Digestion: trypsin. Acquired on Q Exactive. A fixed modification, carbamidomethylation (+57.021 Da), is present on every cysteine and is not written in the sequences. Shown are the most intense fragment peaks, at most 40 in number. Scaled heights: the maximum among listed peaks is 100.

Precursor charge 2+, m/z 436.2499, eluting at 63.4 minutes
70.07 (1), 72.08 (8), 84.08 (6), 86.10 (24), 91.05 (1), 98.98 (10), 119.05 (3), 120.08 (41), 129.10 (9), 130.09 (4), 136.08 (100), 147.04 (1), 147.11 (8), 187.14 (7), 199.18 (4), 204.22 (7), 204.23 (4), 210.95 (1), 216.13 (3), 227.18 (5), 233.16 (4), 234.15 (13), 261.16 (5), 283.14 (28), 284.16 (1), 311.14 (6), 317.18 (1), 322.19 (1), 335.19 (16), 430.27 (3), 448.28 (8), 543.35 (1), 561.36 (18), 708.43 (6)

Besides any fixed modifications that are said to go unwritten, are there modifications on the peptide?
Negative.

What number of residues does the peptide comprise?
7 amino acid residues.

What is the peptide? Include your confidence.
YFLLTSK, confident

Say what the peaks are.
136.08 (imm(Y)), 120.08 (imm(F)), 283.14 (a2), 86.10 (imm(L/I)), 561.36 (y5), 335.19 (y3), 234.15 (y2), 129.10 (y1-H2O), 147.11 (y1), 448.28 (y4), 708.43 (y6), 311.14 (b2), 84.08 (imm(K-NH3)), 261.16 (internal FL), 227.18 (internal LL), 233.16 (internal FL-CO), 130.09 (y1-NH3), 199.18 (internal LL-CO), 430.27 (y4-H2O), 216.13 (y2-H2O), 543.35 (y5-H2O), 317.18 (y3-H2O)

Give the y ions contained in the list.
y1, y2, y3, y4, y5 and y6.

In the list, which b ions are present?
b2.

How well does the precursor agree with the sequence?
The expected m/z is 436.2498, making the error +0.2 ppm.